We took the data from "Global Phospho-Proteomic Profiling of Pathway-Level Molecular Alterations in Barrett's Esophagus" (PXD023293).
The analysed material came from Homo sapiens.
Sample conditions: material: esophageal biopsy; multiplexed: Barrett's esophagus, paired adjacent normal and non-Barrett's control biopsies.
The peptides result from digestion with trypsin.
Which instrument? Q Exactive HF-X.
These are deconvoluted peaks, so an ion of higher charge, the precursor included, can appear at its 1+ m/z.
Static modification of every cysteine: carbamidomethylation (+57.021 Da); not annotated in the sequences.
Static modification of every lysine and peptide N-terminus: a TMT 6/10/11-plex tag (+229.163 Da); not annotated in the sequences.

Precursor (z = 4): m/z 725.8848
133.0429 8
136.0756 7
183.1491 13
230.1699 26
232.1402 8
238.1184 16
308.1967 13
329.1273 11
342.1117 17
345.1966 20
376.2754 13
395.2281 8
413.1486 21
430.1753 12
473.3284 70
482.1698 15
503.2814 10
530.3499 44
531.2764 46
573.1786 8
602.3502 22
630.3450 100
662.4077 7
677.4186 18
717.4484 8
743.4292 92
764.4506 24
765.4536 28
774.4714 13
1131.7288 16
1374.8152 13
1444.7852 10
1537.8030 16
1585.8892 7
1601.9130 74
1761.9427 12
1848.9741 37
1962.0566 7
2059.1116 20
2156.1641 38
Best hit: YVAVMPPHIGDQPLTGAYTVTLDGR (prob. 0.60)
Measured neutral mass: 2899.510 Da
Peak annotations: y2 232.14, b4 662.41, b12 1537.80, b15 1848.97, Imm-Y 136.08, whole tag 230.17